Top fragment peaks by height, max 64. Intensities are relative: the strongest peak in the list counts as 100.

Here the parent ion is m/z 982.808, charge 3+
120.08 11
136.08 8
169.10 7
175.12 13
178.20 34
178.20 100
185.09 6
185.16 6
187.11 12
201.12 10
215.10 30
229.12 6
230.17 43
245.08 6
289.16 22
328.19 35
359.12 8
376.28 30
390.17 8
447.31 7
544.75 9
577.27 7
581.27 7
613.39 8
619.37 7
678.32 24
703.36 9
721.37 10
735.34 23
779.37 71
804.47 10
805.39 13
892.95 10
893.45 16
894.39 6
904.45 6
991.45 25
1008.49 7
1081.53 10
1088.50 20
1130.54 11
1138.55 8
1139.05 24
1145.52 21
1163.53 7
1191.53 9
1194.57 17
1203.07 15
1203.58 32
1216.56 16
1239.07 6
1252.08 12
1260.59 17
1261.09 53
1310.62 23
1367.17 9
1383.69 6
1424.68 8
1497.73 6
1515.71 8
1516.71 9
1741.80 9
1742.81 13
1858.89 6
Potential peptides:
1. VDLVDENFTELRGEIAGPPDTPYEGGR (prob. 0.99)
PTMs: none
Monoisotopic mass: 2945.4043 Da
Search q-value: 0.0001
Source protein: Ubiquitin-conjugating enzyme E2 K (Ube2k, P61087)
Protein's organism: Mus musculus
Residues the ladder does not order: V1-D2, F8-E10, L11-R12, G13-I15, Y23-E24
Explained peaks:
mz,ion
120.08,imm(F)
136.08,imm(Y)
175.12,y(1)
187.11,a(2)
201.12,internal-DL-CO
215.10,b(2)
229.12,internal-DL
245.08,internal-DE
289.16,y(3)
328.19,b(3)
359.12,internal-DEN
390.17,internal-PYE
544.75,y(10)^2
581.27,y(5)
678.32,y(6)
779.37,y(7)
892.95,y(17)^2
893.45,y(17)^2 iso1
894.39,y(8)
991.45,y(9)
1081.53,y(20)^2
1088.50,y(10)
1138.55,y(21)^2
1145.52,y(11)
1203.07,y(22)^2
1203.58,y(22)^2 iso1
1216.56,y(12)
1252.08,y(23)-NH3^2
1260.59,y(23)^2
1515.71,y(15)
1516.71,y(15) iso1

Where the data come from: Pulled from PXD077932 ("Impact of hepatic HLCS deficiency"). Sample organism: Mus musculus. Experimental condition: run type: fraction series; material: liver; genotype: Hlcs floxed; time: 24 h fasted; tmt mix: eGFP-injected control and iCre-injected Hlcs liver knockout; fraction: 7. Enzyme used for proteolysis: trypsin. Setup: Orbitrap Fusion Lumos, HCD.